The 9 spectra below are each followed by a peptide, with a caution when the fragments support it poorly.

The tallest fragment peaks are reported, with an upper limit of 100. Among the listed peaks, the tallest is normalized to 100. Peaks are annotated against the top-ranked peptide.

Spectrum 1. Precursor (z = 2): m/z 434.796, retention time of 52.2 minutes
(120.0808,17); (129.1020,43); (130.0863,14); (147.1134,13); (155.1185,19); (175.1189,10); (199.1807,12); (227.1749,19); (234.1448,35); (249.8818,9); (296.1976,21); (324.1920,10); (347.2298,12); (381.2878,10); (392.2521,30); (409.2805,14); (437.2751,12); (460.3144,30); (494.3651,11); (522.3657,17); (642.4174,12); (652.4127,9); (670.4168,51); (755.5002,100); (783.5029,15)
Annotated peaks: 755.5002 -> y7, 129.1020 -> y1-H2O, 234.1448 -> y2, 460.3144 -> y4, 296.1976 -> b3, 227.1749 -> b2, 522.3657 -> b5, 130.0863 -> y1-NH3, 409.2805 -> b4, 147.1134 -> y1, 347.2298 -> y3, 642.4174 -> y6, 199.1807 -> a2, 381.2878 -> a4
Putative IDs:
1. LLS[Dehydrated]ILLSK	85%
Order not shown by the fragments: none

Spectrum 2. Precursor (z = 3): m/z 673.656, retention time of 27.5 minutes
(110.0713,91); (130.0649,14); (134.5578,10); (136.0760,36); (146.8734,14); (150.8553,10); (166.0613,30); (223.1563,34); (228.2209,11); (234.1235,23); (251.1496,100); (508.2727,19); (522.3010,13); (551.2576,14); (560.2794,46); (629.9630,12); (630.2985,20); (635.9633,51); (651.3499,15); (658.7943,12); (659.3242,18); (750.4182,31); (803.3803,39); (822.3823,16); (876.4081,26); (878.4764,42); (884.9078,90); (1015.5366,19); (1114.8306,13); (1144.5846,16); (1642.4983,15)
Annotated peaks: 251.1496 -> b2, 110.0713 -> imm H, 884.9078 -> y15^2, 635.9633 -> y16^3, 878.4764 -> y7, 803.3803 -> y14^2, 136.0760 -> imm Y, 223.1563 -> a2, 750.4182 -> y6, 876.4081 -> y15-NH3^2, 1015.5366 -> y8, 508.2727 -> y8^2, 1144.5846 -> y9, 651.3499 -> y5, 522.3010 -> y4
Putative IDs:
1. LHYSN[Deamidated]GTTEHQVESFIR	90%
Organism: Homo sapiens
Order not shown by the fragments: S4-T8, S14-R17

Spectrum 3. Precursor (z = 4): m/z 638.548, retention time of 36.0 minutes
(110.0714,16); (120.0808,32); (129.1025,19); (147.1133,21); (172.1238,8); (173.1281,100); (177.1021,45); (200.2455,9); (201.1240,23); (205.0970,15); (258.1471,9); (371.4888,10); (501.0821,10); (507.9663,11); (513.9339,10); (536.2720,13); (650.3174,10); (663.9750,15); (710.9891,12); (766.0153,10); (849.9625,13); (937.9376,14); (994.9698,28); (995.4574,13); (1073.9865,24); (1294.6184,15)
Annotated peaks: 173.1281 -> a2, 177.1021 -> int(GF-CO), 120.0808 -> imm F, 994.9698 -> y16^2, 1073.9865 -> y18^2, 201.1240 -> b2, 147.1133 -> y1, 129.1025 -> y1-H2O, 110.0714 -> imm H, 205.0970 -> int(GF), 937.9376 -> y15^2, 536.2720 -> y4, 650.3174 -> y5, 258.1471 -> b3
Putative IDs:
1. TVGFGTNN[Deamidated]SEHITYLEHNPYEK	60%
2. TVGFGTN[Deamidated]NSEHITYLEHNPYEK	5%
3. TVGFGTNNSEHITYLEHN[Deamidated]PYEK	5%
Positional isomers that this scan does not fully resolve.

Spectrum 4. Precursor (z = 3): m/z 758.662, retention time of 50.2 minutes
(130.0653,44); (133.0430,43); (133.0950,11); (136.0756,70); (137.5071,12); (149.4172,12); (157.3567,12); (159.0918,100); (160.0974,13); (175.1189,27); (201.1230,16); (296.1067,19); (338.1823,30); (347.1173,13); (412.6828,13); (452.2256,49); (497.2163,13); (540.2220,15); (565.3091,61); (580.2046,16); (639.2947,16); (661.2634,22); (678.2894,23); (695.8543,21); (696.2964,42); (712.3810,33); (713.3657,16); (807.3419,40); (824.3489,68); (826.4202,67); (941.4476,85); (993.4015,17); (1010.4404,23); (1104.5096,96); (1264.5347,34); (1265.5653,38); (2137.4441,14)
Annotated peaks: 159.0918 -> imm W, 1104.5096 -> y8, 941.4476 -> y7, 136.0756 -> imm Y, 824.3489 -> b7, 826.4202 -> y6, 565.3091 -> y4, 452.2256 -> y3, 133.0430 -> imm C(cam), 696.2964 -> b6, 1264.5347 -> y9, 712.3810 -> y5, 338.1823 -> y2, 175.1189 -> y1, 1010.4404 -> b8, 678.2894 -> b6-H2O, 993.4015 -> b8-NH3, 580.2046 -> b5-NH3, 347.1173 -> int(WC[Carbamidomethyl]), 412.6828 -> b7^2
Putative IDs:
1. QN[Deamidated]HESVQWC[Carbamidomethyl]YDNFINYR	90%
Organism: Homo sapiens
Order not shown by the fragments: Q1-V6

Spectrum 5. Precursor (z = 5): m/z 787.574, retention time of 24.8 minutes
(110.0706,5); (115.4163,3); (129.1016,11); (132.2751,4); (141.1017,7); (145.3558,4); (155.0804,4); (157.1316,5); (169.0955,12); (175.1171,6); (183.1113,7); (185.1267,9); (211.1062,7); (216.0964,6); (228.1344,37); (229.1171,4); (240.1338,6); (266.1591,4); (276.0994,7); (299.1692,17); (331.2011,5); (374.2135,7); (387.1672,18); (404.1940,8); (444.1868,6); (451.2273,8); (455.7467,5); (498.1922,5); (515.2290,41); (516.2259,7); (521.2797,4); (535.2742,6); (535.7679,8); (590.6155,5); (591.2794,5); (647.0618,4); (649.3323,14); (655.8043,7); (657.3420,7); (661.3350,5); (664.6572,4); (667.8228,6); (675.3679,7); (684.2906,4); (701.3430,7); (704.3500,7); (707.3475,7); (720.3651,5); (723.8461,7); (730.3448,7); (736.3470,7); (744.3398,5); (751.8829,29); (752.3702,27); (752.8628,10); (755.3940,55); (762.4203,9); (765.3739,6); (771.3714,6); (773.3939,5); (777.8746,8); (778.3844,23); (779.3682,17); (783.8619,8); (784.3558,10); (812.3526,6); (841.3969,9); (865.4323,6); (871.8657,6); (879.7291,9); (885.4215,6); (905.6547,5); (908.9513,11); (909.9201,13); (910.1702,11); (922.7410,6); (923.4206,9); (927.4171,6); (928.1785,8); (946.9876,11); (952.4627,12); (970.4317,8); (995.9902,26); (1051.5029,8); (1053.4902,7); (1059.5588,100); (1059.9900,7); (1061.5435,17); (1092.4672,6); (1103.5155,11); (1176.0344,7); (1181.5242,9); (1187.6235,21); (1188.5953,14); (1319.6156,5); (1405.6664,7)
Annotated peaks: 228.1344 -> b2, 995.9902 -> y18^2, 299.1692 -> b3, 649.3323 -> b12^2, 952.4627 -> y17^2, 946.9876 -> y18-H3PO4^2, 1103.5155 -> y20^2, 129.1016 -> y1-H2O, 908.9513 -> y16^2, 784.3558 -> b15-NH3^2, 1181.5242 -> y10, 841.3969 -> y24^3, 879.7291 -> y25^3, 783.8619 -> b15-H2O^2, 1051.5029 -> y19-NH3^2, 211.1062 -> b2-NH3, 723.8461 -> y12^2, 812.3526 -> y6, 865.4323 -> y15^2, 922.7410 -> y26^3, 535.2742 -> b10^2, 498.1922 -> y4, 110.0706 -> imm H, 773.3939 -> y13^2, 661.3350 -> b6, 591.2794 -> y10^2, 331.2011 -> y3
Putative IDs:
1. LNAPQHPPVDVEDGDGSSQSSSALVHKPSANKWS[Phospho]PSK	75%
2. LNAPQHPPVDVEDGDGSSQSSSALVHKPSANKWSPS[Phospho]K	5%
Positional isomers that this scan does not fully resolve.
Organism: Homo sapiens

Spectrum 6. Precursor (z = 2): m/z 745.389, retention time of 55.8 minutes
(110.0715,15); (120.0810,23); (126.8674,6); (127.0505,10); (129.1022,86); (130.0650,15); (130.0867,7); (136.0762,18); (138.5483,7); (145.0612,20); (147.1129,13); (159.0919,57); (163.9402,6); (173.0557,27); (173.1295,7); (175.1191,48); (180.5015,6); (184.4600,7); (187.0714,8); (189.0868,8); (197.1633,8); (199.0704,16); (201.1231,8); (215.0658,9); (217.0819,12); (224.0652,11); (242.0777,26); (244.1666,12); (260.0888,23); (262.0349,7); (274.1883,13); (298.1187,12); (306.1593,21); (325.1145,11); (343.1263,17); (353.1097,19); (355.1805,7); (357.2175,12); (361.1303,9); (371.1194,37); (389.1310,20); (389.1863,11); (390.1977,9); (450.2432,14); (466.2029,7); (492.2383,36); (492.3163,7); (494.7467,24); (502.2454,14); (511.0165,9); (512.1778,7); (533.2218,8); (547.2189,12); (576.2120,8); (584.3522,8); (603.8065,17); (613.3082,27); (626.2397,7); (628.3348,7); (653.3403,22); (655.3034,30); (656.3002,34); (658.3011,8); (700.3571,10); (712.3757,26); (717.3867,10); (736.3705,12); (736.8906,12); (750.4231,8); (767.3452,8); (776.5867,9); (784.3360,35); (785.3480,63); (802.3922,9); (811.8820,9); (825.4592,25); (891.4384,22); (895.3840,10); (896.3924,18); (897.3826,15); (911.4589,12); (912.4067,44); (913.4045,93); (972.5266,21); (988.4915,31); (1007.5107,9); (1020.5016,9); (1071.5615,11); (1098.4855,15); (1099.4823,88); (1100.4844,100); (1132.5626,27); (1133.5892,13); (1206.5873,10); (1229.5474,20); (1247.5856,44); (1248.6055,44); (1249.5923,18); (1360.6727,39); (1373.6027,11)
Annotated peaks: 175.1191 -> y1, 1247.5856 -> y9, 1360.6727 -> y10, 1132.5626 -> y8, 613.3082 -> y4, 712.3757 -> y5, 825.4592 -> y6, 120.0810 -> imm F, 972.5266 -> y7, 136.0762 -> imm Y, 450.2432 -> y3, 736.3705 -> parent-NH3^2, 357.2175 -> b3
Putative IDs:
1. KLDC[Carbamidomethyl]FLVYFQR at M+1	99%
Organism: Homo sapiens
Order not shown by the fragments: F9-Q10

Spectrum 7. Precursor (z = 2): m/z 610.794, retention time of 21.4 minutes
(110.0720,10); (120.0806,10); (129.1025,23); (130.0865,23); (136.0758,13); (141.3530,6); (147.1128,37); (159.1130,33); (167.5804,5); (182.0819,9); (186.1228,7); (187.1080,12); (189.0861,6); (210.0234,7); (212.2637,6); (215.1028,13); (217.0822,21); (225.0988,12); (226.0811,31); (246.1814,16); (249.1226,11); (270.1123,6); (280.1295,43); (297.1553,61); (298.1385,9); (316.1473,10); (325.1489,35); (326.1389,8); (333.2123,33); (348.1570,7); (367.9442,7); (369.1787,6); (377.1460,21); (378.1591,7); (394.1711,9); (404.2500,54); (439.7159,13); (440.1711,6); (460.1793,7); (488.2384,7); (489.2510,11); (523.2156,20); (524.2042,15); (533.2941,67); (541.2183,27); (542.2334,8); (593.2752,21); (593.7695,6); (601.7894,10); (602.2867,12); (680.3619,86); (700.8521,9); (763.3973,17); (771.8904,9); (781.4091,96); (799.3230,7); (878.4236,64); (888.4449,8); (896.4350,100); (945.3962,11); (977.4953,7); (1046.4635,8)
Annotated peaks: 896.4350 -> y8, 781.4091 -> y7, 680.3619 -> y6, 533.2941 -> y5, 878.4236 -> y8-H2O, 297.1553 -> a3, 404.2500 -> y4, 147.1128 -> y1, 325.1489 -> b3, 333.2123 -> y3, 159.1130 -> int(SV-CO), 226.0811 -> b2, 541.2183 -> b5, 129.1025 -> y1-H2O, 130.0865 -> y1-NH3, 217.0822 -> int(DT), 523.2156 -> b5-H2O, 763.3973 -> y7-H2O, 246.1814 -> y2, 524.2042 -> b5-NH3, 215.1028 -> int(VD), 439.7159 -> y8-H2O^2, 187.1080 -> int(SV), 602.2867 -> parent-NH3^2, 489.2510 -> y9-H2O^2, 249.1226 -> int(TF), 316.1473 -> int(VDT), 120.0806 -> imm F, 601.7894 -> parent-H2O^2, 298.1385 -> int(VDT-H2O), 799.3230 -> b7-H2O, 977.4953 -> y9-H2O, 348.1570 -> int(FEA), 440.1711 -> b4, 189.0861 -> int(DT-CO)
Putative IDs:
1. [Glu->pyro-Glu]-ENVDTFEASVK	75%

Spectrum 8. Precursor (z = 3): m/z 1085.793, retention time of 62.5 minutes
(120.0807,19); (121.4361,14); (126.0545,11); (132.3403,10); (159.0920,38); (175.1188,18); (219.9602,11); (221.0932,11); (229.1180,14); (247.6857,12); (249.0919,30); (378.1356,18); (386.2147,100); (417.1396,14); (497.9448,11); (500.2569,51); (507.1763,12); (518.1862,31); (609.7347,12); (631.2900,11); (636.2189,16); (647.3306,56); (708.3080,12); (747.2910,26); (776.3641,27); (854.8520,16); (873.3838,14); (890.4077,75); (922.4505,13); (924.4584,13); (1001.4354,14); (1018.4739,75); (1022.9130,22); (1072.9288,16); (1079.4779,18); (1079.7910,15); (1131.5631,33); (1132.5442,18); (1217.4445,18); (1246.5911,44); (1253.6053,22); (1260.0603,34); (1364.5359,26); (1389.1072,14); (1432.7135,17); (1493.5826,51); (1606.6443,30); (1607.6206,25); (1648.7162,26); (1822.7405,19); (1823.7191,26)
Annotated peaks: 386.2147 -> y3, 890.4077 -> y7, 1018.4739 -> y8, 647.3306 -> y5, 500.2569 -> y4, 1493.5826 -> b12, 1246.5911 -> y10, 159.0920 -> imm W, 1131.5631 -> y9, 518.1862 -> int(TDWD), 1606.6443 -> b13, 776.3641 -> y6, 747.2910 -> b12^2, 1364.5359 -> b11, 1648.7162 -> y13, 1822.7405 -> b15, 120.0807 -> imm F, 1079.4779 -> parent-H2O^3, 1217.4445 -> b10, 175.1188 -> y1, 1079.7910 -> parent-NH3^3, 229.1180 -> b2, 873.3838 -> y7-NH3, 1001.4354 -> y8-NH3, 417.1396 -> int(DWD), 708.3080 -> y11-NH3^2
Putative IDs:
1. IDDDDDERENFEITDWDLQNEFNPNR at M+1	70%

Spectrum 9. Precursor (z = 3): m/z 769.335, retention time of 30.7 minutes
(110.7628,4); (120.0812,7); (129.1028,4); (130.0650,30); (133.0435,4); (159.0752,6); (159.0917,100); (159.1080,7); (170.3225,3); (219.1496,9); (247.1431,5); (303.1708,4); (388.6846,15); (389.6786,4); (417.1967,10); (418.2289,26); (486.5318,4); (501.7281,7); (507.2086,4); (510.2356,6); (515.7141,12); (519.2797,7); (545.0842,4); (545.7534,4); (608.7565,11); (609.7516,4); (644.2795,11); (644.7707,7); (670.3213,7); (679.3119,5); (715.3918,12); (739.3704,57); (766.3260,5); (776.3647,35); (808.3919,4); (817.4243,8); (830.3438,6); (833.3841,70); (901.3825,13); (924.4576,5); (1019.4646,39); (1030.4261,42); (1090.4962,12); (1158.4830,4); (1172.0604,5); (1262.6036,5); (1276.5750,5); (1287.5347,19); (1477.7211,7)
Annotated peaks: 159.0917 -> imm W, 833.3841 -> y8, 1030.4261 -> b10, 1019.4646 -> y9, 776.3647 -> y7, 418.2289 -> y4, 1287.5347 -> b12, 388.6846 -> y7^2, 901.3825 -> b9, 1090.4962 -> y10, 515.7141 -> b10^2, 644.2795 -> b12^2, 608.7565 -> b11^2, 417.1967 -> y8^2, 670.3213 -> b7, 501.7281 -> y9-NH3^2, 519.2797 -> y5, 510.2356 -> y9^2, 830.3438 -> b8, 679.3119 -> y6, 1276.5750 -> y11, 545.7534 -> y10^2, 507.2086 -> b10-NH3^2, 133.0435 -> imm C(cam), 129.1028 -> y1-H2O, 303.1708 -> y3-H2O
Putative IDs:
1. KGGPGSE[Carbamidomethyl]C[Carbamidomethyl]AEWAWGPC[Carbamidomethyl]TPSSK	50%
2. K[Carbamidomethyl]GGPGSEC[Carbamidomethyl]AEWAWGPC[Carbamidomethyl]TPSSK	10%
3. [Carbamidomethyl]-KGGPGSEC[Carbamidomethyl]AEWAWGPC[Carbamidomethyl]TPSSK	10%
Positional isomers that this scan does not fully resolve.

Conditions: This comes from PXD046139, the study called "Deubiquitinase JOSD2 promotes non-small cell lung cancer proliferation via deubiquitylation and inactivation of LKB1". The sample analysed here came from Homo sapiens. Conditions of this sample: material: cell lysate affinity pull-down. The peptides result from digestion with trypsin. Spectra were acquired by HCD fragmentation; the instrument was Q Exactive Plus.